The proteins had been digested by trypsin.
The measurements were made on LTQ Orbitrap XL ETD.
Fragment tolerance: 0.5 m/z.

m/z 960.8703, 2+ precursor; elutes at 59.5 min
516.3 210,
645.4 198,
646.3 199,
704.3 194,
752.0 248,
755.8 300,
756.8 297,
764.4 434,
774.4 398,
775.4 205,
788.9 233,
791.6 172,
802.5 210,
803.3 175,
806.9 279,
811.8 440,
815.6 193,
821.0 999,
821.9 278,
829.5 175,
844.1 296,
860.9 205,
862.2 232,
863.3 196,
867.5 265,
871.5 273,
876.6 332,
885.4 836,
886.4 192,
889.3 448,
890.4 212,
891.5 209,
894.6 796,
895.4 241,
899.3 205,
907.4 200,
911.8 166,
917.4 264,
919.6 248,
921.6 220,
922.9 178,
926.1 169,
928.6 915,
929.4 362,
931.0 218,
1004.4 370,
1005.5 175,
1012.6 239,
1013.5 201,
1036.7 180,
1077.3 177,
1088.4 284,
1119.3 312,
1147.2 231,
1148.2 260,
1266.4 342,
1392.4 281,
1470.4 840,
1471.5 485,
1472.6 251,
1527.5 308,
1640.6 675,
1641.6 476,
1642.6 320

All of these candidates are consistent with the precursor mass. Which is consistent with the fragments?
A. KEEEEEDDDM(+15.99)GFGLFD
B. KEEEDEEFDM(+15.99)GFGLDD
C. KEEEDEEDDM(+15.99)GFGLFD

A, i.e. KEEEEEDDDM(+15.99)GFGLFD. Match counts for b and y ions: 16 for A, 6 for B and 13 for C.

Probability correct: 99%
Peak labels: 516.3 b(4) | 645.4 b(5) | 764.4 b(13)++ | 774.4 b(6) | 775.4 b(6) 13C | 821.0 b(14)++ | 889.3 b(7) | 890.4 b(7) 13C | 894.6 b(15)++ | 899.3 y(8)-H2O | 917.4 y(8) | 1004.4 b(8) | 1005.5 b(8) 13C | 1119.3 b(9) | 1266.4 b(10) | 1470.4 b(12) | 1471.5 b(12) 13C | 1527.5 b(13) | 1640.6 b(14) | 1641.6 b(14) 13C